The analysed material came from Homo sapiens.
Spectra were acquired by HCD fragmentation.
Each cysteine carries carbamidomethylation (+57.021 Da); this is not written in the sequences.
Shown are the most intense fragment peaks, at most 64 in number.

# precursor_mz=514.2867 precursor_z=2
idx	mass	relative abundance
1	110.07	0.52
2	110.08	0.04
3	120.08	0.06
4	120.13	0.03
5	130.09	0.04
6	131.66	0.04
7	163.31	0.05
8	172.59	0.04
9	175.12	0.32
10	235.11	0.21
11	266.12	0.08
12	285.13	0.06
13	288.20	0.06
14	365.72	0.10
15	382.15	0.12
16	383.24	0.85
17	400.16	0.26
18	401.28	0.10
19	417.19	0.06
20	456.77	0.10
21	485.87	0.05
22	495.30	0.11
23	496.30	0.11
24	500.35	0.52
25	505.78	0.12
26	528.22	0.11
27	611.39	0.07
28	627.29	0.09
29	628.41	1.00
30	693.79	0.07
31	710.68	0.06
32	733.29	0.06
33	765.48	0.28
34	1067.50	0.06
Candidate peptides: {"DFHQVIIR": "99%"}
Modifications: none
Protein: Probable serine carboxypeptidase CPVL (CPVL, Q9H3G5)
Precursor neutral mass: 1026.559 Da
Residues the ladder does not order: none
Fragment annotation:
y1	175.12
y2	288.20
y3	401.28
y4	500.35
y5	628.41
y6	765.48
y6^2	383.24
y7^2	456.77
b3	400.16
b4	528.22
b5	627.29
y5-NH3	611.39
b3-H2O	382.15
a2	235.11
prec-NH3^2	505.78
int(HQ)	266.12
int(FH)	285.13
H immonium	110.07
F immonium	120.08